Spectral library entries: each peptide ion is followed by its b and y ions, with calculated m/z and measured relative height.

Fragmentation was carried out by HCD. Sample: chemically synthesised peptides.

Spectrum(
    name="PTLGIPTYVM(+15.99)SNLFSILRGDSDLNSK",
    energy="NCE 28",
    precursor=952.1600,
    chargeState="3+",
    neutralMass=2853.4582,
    mz=np.array([147.113, 199.108, 234.145, 312.192, 348.188, 369.213, 461.272, 482.297, 663.331, 778.358, 835.379, 883.458, 956.975, 991.480, 1006.510, 1088.041, 1104.564, 1138.565, 1140.091, 1187.091, 1217.648, 1304.680]),
    intensity=np.array([8, 31, 9, 12, 14, 100, 19, 58, 17, 4, 7, 6, 9, 7, 10, 5, 12, 9, 4, 93, 7, 11]),
    assignment=["y1+", "b2+", "y2+", "b3+", "y3+", "b4+", "y4+", "b5+", "y6+", "y7+", "y8+", "y16++", "y17++", "y9+", "y18++", "y19++", "y10+", "y20++", "b21++", "y21++", "y11+", "y12+"]
)

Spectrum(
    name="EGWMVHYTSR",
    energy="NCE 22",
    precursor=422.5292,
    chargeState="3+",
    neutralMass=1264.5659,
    mz=np.array([187.071, 262.151, 332.164, 363.199, 381.698, 447.219, 526.262, 540.258, 568.769, 663.321, 762.389, 893.430]),
    intensity=np.array([1, 2, 52, 6, 58, 100, 22, 19, 8, 9, 3, 1]),
    assignment=["b2+", "y2+", "y5++", "y3+", "y6++", "y7++", "y4+", "y8++", "y9++", "y5+", "y6+", "y7+"]
)

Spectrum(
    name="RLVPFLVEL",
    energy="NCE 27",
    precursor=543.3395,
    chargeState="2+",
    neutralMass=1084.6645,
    mz=np.array([132.102, 233.660, 261.145, 270.192, 307.195, 360.213, 363.737, 369.261, 413.271, 466.314, 473.297, 477.792, 613.382, 717.418, 726.466, 825.535, 954.577]),
    intensity=np.array([12, 1, 15, 1, 1, 6, 16, 14, 15, 1, 1, 4, 27, 5, 100, 95, 29]),
    assignment=["y1+", "b4++", "y2+", "b2+", "b5++", "y3+", "b6++", "b3+", "b7++", "b4+", "y4+", "b8++", "b5+", "y6+", "b6+", "b7+", "b8+"]
)

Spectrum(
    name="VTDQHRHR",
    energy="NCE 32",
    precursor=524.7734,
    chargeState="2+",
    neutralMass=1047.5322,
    mz=np.array([175.119, 201.123, 303.173, 312.178, 367.202, 424.715, 475.239, 737.369, 874.428]),
    intensity=np.array([61, 11, 4, 21, 100, 9, 8, 21, 30]),
    assignment=["y1+", "b2+", "y4++", "y2+", "y5++", "y6++", "y7++", "b6+", "b7+"]
)

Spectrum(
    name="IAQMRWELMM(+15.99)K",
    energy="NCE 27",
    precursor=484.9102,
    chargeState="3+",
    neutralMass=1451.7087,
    mz=np.array([147.113, 185.128, 269.640, 294.148, 300.668, 313.187, 425.189, 458.229, 505.252, 538.273, 570.772, 634.801, 653.809, 670.320, 786.408, 853.395, 915.451]),
    intensity=np.array([6, 14, 1, 6, 1, 2, 4, 1, 2, 4, 13, 53, 1, 100, 1, 1, 3]),
    assignment=["y1+", "b2+", "y4++", "y2+", "b5++", "b3+", "y3+", "b7++", "y7++", "y4+", "y8++", "y9++", "b10++", "y10++", "b6+", "y6+", "b7+"]
)

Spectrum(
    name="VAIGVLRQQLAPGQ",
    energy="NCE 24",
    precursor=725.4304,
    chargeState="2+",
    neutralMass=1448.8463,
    mz=np.array([147.076, 171.113, 204.098, 284.197, 301.151, 341.218, 372.188, 440.287, 483.298, 485.272, 539.840, 553.371, 575.359, 583.836, 613.330, 623.885, 640.378, 652.396, 675.896, 709.472, 741.389, 837.531, 897.490, 965.589, 1010.574, 1078.673, 1109.643, 1149.710, 1166.664, 1279.748, 1303.784]),
    intensity=np.array([6, 1, 5, 1, 100, 1, 15, 2, 2, 1, 2, 1, 3, 1, 1, 1, 1, 1, 1, 2, 1, 1, 2, 3, 3, 14, 1, 85, 3, 1, 1]),
    assignment=["y1+", "b2+", "y2+", "b3+", "y3+", "b4+", "y4+", "b5+", "b9++", "y5+", "b10++", "b6+", "b11++", "y11++", "y6+", "b12++", "y12++", "b13++", "y13++", "b7+", "y7+", "b8+", "y8+", "b9+", "y9+", "b10+", "y10+", "b11+", "y11+", "y12+", "b13+"]
)

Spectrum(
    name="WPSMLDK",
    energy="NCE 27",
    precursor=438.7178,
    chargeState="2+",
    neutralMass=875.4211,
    mz=np.array([147.113, 262.140, 284.139, 345.678, 371.171, 375.224, 506.264, 593.296, 690.349, 730.323]),
    intensity=np.array([9, 10, 3, 19, 1, 13, 14, 19, 100, 3]),
    assignment=["y1+", "y2+", "b2+", "y6++", "b3+", "y3+", "y4+", "y5+", "y6+", "b6+"]
)

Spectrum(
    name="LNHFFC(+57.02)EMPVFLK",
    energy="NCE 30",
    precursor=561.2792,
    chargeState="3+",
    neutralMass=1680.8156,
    mz=np.array([147.113, 228.134, 260.197, 302.197, 330.169, 365.193, 367.717, 407.265, 410.184, 474.705, 506.334, 512.254, 512.262, 540.226, 603.386, 659.322, 659.330, 734.427, 784.873, 819.361, 863.470, 948.403, 1023.500, 1079.444]),
    intensity=np.array([8, 1, 8, 22, 2, 10, 2, 24, 4, 7, 7, 13, 13, 1, 100, 15, 15, 17, 1, 11, 10, 36, 3, 4]),
    assignment=["y1+", "b2+", "y2+", "y5++", "b5++", "b3+", "y6++", "y3+", "b6++", "b7++", "y4+", "y8++", "b4+", "b8++", "y5+", "y10++", "b5+", "y6+", "y12++", "b6+", "y7+", "b7+", "y8+", "b8+"]
)

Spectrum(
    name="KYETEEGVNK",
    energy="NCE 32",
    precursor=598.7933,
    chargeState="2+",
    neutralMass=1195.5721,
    mz=np.array([147.113, 261.156, 292.166, 360.224, 390.674, 417.246, 419.185, 421.208, 522.256, 525.741, 534.746, 546.288, 651.298, 675.331, 776.378, 780.341, 837.362, 905.421, 936.431, 1050.474, 1068.484]),
    intensity=np.array([29, 67, 21, 8, 1, 34, 2, 17, 4, 2, 2, 24, 8, 15, 49, 13, 19, 86, 36, 18, 100]),
    assignment=["y1+", "y2+", "b2+", "y3+", "b6++", "y4+", "b7++", "b3+", "b4+", "b9++", "y9++", "y5+", "b5+", "y6+", "y7+", "b6+", "b7+", "y8+", "b8+", "b9+", "y9+"]
)

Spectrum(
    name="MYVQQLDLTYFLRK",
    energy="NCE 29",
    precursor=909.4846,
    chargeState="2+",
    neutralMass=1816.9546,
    mz=np.array([147.113, 295.111, 303.214, 394.180, 522.238, 563.366, 650.297, 712.898, 726.430, 762.433, 827.477, 843.964, 940.561, 1055.588, 1168.672, 1296.731, 1424.790, 1523.858]),
    intensity=np.array([5, 100, 6, 25, 8, 11, 10, 21, 30, 23, 33, 10, 36, 58, 66, 49, 23, 10]),
    assignment=["y1+", "b2+", "y2+", "b3+", "b4+", "y4+", "b5+", "y11++", "y5+", "y12++", "y6+", "y13++", "y7+", "y8+", "y9+", "y10+", "y11+", "y12+"]
)

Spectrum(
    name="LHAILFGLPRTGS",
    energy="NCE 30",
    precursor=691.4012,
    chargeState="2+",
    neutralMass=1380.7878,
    mz=np.array([106.050, 251.150, 322.187, 435.271, 517.273, 548.355, 630.357, 634.859, 687.378, 695.424, 752.445, 834.447, 865.529, 947.531, 1060.615, 1131.652]),
    intensity=np.array([1, 100, 99, 35, 24, 15, 7, 22, 45, 8, 7, 63, 5, 67, 49, 92]),
    assignment=["y1+", "b2+", "b3+", "b4+", "y5+", "b5+", "y6+", "y12++", "y7+", "b6+", "b7+", "y8+", "b8+", "y9+", "y10+", "y11+"]
)

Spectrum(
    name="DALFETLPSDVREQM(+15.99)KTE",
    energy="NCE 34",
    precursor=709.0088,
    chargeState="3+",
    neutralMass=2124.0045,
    mz=np.array([148.060, 187.071, 249.108, 300.155, 377.203, 447.224, 518.758, 524.238, 576.266, 576.272, 619.788, 668.314, 724.856, 775.380, 839.901, 913.435, 937.441, 1036.509, 1238.568, 1335.621]),
    intensity=np.array([22, 76, 7, 71, 9, 9, 9, 4, 2, 2, 4, 100, 15, 14, 22, 14, 2, 11, 4, 19]),
    assignment=["y1+", "b2+", "y2+", "b3+", "y3+", "b4+", "y8++", "y4+", "b5+", "y9++", "y10++", "y11++", "y12++", "y13++", "y14++", "y15++", "y7+", "y8+", "y10+", "y11+"]
)

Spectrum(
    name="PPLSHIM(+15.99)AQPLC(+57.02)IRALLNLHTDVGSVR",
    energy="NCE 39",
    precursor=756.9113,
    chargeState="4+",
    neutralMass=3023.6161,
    mz=np.array([175.119, 195.113, 274.187, 308.197, 323.190, 395.229, 396.707, 418.241, 435.725, 496.255, 517.309, 532.288, 632.336, 643.358, 645.372, 646.363, 733.384, 792.407, 863.444, 870.443, 906.483, 912.499, 983.527, 991.503, 1017.568, 1021.556, 1088.556, 1097.570, 1210.654]),
    intensity=np.array([84, 8, 6, 18, 4, 15, 12, 21, 8, 4, 100, 22, 40, 5, 14, 7, 74, 16, 5, 27, 6, 7, 5, 5, 21, 9, 5, 8, 4]),
    assignment=["y1+", "b2+", "y2+", "b3+", "b6++", "b4+", "b7++", "y4+", "y8++", "b9++", "y5+", "b5+", "y6+", "b17+++", "b6+", "y17+++", "y7+", "b7+", "b8+", "y8+", "y24+++", "y16++", "y9+", "b9+", "y18++", "b18++", "b10+", "y10+", "y11+"]
)